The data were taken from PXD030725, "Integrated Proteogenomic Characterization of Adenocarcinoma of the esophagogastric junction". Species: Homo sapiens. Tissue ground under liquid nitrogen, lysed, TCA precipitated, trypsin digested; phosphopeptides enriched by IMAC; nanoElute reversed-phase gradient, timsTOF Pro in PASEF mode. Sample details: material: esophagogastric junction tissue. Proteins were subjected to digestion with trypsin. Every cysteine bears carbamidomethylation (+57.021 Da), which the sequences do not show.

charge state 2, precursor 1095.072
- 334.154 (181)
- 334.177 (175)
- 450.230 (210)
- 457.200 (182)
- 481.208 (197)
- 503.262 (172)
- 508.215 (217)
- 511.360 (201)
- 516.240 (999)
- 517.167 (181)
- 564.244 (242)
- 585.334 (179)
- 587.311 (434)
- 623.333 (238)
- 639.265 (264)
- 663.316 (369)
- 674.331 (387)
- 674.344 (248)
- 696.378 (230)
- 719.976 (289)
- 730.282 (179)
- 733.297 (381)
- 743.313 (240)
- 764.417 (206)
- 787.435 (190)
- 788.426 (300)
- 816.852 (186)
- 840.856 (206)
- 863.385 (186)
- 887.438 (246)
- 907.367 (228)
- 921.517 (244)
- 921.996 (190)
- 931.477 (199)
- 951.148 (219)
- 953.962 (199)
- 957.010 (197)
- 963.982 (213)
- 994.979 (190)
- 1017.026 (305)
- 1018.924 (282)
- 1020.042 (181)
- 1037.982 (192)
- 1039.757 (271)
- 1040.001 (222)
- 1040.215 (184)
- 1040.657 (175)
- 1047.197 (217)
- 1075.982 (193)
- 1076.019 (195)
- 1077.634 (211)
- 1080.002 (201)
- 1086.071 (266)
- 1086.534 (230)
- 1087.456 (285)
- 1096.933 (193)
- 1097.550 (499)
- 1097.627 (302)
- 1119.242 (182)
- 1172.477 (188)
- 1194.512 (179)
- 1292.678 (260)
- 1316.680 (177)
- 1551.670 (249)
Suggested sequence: AQYSNWLLAGNLALSPTGNAK
Assignment confidence: low, 60%
Also possible: another sequence or form (low, 40%)
Labelled peaks: 564.24: b5 | 587.31: y6 | 674.34: y7 | 733.30: b6-NH3 | 787.44: y8 | 1086.07: p-H2O(2+) | 1086.53: b10-H2O